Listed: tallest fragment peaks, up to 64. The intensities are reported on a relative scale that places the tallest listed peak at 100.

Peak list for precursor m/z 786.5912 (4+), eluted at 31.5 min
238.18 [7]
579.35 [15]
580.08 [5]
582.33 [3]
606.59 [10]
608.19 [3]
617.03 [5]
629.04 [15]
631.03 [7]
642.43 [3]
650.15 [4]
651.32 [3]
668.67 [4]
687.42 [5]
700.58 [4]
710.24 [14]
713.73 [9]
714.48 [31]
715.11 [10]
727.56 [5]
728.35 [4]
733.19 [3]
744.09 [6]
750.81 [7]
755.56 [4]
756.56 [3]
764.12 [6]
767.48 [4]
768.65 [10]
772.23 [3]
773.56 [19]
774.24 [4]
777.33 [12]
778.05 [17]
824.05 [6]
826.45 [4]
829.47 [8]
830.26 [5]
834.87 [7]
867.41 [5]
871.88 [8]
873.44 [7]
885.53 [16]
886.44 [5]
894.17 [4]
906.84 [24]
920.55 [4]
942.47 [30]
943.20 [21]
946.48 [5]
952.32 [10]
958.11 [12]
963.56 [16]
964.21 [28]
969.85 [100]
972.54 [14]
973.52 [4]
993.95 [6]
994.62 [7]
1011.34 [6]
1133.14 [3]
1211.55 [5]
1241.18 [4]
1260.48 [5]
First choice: C[Carbamidomethyl]EHSQALHC[Carbamidomethyl]HPEAC[Carbamidomethyl]GPDATC[Carbamidomethyl]VNR[Label:13C(6)]PDGR[Label:13C(6)]
Reliability: 0.99
Modified residues: carbamidomethylation on C1, carbamidomethylation on C9, carbamidomethylation on C14, carbamidomethylation on C20, a heavy SILAC label on R23 and a heavy SILAC label on R27; Molecular formula: C111[13C]12H191N45O44S4; Calculated monoisotopic mass: 3142.3377 Da; Error: -0.6 ppm; Matched intensity: 42%; Cleavages seen: 9 of 26; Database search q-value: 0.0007; Protein match: Basement membrane-specific heparan sulfate proteoglycan core protein (Hspg2, E9PZ16); Position in protein: 3873-3899; Organism: Mus musculus; Observed mass: 3142.336 Da
Ions assigned:
- 238.18: y2 +GR[Label:13C(6)]
- 579.35: y10++
- 713.73: y13++ +GPD
- 829.47: y15++ +AC[Carbamidomethyl]
- 894.17: y16++ +E
- 942.47: y17++ +P
- 629.04: y17+++
- 773.56: y20+++ +HC[Carbamidomethyl]H
- 906.84: y24+++
- 952.32: y25+++ +H
- 826.45: b7
- 1260.48: b10 +HC[Carbamidomethyl]H
- 993.95: b17++
- 969.85: b25+++
- 963.56: b8 or b25-H2O+++

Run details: The sample was obtained from Mus musculus. Experimental condition: strain: TtT/GF; material: cultured cells; silac mix: vehicle (light) and SB431542 TGFβ receptor I inhibitor (heavy); fraction: fraction 10. Enzymatic digestion was performed using trypsin. Instrument for these spectra: LTQ Orbitrap. Fragments were measured at unit resolution, so match them within 0.5 m/z.